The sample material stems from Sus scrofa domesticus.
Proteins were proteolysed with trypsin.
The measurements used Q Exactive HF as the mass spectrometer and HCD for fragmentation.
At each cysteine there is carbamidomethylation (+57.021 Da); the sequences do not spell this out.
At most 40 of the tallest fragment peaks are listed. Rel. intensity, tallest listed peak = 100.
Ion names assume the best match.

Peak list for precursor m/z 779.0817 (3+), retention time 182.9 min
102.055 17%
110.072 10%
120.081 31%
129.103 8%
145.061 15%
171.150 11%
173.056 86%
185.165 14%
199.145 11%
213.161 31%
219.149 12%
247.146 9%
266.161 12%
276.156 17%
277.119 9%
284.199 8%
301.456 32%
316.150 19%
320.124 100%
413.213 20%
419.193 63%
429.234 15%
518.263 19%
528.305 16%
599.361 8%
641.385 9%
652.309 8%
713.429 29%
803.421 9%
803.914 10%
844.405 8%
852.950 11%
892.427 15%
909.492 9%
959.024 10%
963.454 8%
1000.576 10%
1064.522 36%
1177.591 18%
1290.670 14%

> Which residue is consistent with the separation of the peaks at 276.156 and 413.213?
A gap of 137.057 fits histidine (H), residue mass 137.059.

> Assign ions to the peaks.
102.06 [Imm-E]; 110.07 [Imm-H]; 120.08 [Imm-F]; 145.06 [a(1)+]; 171.15 [internal-VV-CO]; 173.06 [b(1)+]; 185.17 [internal-VL-CO]; 199.15 [internal-VV]; 213.16 [internal-VL]; 219.15 [internal-FV-CO]; 247.15 [internal-FV]; 266.16 [internal-HK]; 276.16 [y(2)+]; 316.15 [internal-VTD]; 320.12 [b(2)+]; 413.21 [y(3)+]; 419.19 [b(3)+]; 429.23 [internal-LVTD]; 518.26 [b(4)+]; 803.42 [y(14)++]; 852.95 [y(15)++]; 892.43 [y(7)+]; 909.49 [y(16)++]; 959.02 [y(17)++]; 963.45 [y(8)+]; 1064.52 [y(9)+]; 1177.59 [y(10)+]; 1290.67 [y(11)+]

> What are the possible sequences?
(carb)-EFVVLVTDVLITAHDNIHKE, probability 90%